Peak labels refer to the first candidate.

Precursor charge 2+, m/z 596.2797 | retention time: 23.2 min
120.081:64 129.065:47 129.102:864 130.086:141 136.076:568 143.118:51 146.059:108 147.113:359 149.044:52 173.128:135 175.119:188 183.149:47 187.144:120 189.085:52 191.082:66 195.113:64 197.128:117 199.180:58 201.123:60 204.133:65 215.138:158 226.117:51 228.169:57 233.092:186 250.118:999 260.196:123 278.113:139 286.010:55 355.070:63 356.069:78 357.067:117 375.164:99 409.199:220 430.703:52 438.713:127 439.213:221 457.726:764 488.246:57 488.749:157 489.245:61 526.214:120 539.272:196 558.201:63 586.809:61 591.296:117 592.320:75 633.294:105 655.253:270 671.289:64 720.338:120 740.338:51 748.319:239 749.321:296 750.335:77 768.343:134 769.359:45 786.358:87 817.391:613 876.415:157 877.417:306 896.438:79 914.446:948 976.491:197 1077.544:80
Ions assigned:
129.10 y1-H2O
130.09 y1-NH3
136.08 imm(Y)
147.11 y1
195.11 int(PP)
250.12 a2
260.20 y2
278.11 b2
375.16 b3
409.20 y7^2
457.73 y8^2
526.21 int(PPESD)
558.20 int(PESDE)
591.30 y5
655.25 int(PPESDE)
671.29 int(PESDEI)
720.34 y6
817.39 y7
896.44 y8-H2O
914.45 y8
Putative peptide: NYPPESDEIK (prob. 99%)
Mods: none; Calculated monoisotopic mass: 1190.5455 Da; Error: -0.6 ppm; Observed mass: 1190.545 Da

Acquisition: The material is from Arabidopsis thaliana. Enzyme used for proteolysis: trypsin. MS2 spectra: HCD, acquired on Orbitrap Exploris 480.